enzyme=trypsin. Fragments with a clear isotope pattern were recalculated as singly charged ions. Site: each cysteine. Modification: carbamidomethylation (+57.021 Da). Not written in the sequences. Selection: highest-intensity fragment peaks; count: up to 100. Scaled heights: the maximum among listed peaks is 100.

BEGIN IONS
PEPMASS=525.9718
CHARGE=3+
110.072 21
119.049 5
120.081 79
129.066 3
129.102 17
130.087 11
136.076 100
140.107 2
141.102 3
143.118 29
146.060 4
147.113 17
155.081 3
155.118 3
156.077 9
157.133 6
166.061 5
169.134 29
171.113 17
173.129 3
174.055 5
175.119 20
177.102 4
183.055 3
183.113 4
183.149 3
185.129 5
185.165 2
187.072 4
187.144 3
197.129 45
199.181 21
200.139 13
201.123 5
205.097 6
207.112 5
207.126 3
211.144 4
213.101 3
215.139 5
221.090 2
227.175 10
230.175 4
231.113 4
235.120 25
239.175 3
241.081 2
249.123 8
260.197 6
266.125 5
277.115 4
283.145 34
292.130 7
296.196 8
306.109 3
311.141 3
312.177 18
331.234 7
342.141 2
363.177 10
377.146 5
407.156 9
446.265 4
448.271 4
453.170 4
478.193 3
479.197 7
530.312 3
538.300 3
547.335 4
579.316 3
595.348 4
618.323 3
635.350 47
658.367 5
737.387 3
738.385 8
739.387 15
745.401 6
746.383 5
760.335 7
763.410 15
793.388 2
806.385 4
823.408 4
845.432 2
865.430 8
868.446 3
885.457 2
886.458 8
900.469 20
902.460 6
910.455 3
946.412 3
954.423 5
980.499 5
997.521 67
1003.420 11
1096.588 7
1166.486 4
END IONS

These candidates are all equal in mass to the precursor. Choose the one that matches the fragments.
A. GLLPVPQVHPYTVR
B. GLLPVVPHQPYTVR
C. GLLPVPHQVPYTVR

B - GLLPVVPHQPYTVR. b and y ions matched to peaks: 5 for A, 8 for B and 5 for C.

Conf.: almost certain, 99%
Peak annotations:
| m/z | ion |
|---|---|
| 110.072 | H immonium |
| 136.076 | Y immonium |
| 143.118 | a2 |
| 171.113 | b2 |
| 175.119 | y1 |
| 296.196 | int PVV |
| 363.177 | int PHQ |
| 530.312 | int PVVPH |
| 538.300 | y4 |
| 618.323 | y5-NH3 |
| 635.350 | y5 |
| 658.367 | int PVVPHQ |
| 745.401 | y6-H2O |
| 746.383 | y6-NH3 |
| 763.410 | y6 |
| 900.469 | y7 |
| 980.499 | y8-NH3 |
| 997.521 | y8 |
| 1096.588 | y9 |